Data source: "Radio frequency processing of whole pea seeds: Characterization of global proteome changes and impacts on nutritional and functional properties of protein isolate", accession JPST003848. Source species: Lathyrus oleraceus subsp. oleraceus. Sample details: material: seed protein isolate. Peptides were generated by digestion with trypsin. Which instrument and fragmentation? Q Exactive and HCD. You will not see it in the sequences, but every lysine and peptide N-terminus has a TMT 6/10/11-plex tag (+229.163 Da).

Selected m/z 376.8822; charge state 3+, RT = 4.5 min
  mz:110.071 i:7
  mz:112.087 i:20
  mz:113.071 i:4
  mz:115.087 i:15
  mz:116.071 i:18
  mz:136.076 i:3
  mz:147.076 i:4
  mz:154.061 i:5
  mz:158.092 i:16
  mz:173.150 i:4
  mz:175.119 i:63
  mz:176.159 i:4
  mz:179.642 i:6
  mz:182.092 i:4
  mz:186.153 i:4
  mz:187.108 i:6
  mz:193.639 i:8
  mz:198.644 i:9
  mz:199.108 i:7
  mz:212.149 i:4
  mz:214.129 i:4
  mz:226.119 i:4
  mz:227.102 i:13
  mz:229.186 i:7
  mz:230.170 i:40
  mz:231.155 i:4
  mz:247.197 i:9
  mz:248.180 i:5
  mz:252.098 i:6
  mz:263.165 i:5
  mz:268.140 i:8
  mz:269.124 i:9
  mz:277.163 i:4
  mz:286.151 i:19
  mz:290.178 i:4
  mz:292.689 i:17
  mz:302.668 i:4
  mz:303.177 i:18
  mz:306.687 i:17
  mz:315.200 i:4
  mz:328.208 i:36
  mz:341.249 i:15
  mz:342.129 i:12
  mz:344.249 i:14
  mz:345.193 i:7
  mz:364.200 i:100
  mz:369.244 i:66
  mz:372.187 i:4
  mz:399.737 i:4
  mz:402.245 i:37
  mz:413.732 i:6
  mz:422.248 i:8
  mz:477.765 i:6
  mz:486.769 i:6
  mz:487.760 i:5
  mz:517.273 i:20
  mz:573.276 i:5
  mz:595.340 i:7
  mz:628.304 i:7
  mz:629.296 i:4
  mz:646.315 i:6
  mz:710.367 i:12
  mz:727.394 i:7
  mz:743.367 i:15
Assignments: 364.200 -> b4^2, 175.119 -> y1, 230.170 -> cleaved tag, 402.245 -> y3, 517.273 -> y4, 112.087 -> immonium R-17, 286.151 -> y2-17, 303.177 -> y2, 306.687 -> b3^2, 158.092 -> y1-17, 743.367 -> y6, 227.102 -> PE internal, 710.367 -> b4-17, 342.129 -> PED internal, 193.639 -> b1^2, 628.304 -> y5-18, 199.108 -> PE-28 internal, 727.394 -> b4, 595.340 -> b3-17, 413.732 -> b5^2, 477.765 -> b6^2, 646.315 -> y5, 372.187 -> y6^2
Peptide: RPEDVQR (0.99)
Mods: only the fixed ones | Elemental formula: C44[13C]4H82N15[15N]O15 | Calculated monoisotopic mass: 1127.6250 Da | Precursor error: -0.2 ppm | Cleavages seen: 6 of 6 | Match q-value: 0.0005 | Source protein: Mitochondrial fission 1 protein (KIW84_020528, A0A9D5B7G4) | Protein positions: 69-75